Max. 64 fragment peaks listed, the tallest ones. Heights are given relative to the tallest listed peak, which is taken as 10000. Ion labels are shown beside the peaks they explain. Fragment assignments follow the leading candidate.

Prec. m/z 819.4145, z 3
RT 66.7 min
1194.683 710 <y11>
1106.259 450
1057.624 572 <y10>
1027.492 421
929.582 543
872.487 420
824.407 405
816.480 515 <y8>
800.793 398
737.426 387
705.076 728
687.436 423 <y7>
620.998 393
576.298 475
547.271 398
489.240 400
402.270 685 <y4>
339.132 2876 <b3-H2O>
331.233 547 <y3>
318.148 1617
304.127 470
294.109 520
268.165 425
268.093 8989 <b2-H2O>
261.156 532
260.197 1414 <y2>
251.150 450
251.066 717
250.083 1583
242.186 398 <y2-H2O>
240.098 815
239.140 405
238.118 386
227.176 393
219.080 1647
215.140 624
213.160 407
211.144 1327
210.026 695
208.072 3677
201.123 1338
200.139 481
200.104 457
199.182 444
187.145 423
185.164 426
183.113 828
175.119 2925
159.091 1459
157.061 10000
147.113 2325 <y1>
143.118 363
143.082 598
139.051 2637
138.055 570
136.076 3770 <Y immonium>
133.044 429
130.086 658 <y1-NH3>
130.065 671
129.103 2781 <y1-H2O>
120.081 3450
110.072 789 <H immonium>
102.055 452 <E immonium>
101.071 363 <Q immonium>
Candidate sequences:
1. (+42.01)-DQAQYGLTDEVHQLEATIAALK (confidence 90%)
Mods: acetylation on the N-terminus
Elemental formula: C107H170N28O38
Calculated monoisotopic mass: 2455.2231 Da
Error: -0.6 ppm
Protein match: Tektin-2 (TEKT2, Q9UIF3)
Residues: 332-353
Organism: Homo sapiens
Order not fixed by the main ion series: D1-V11, Q13-L14, A16-I18

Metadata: The origin of the sample is Homo sapiens. Recorded for this sample: material: ejaculated spermatozoa. Proteins were digested with trypsin. The fragmentation method was HCD.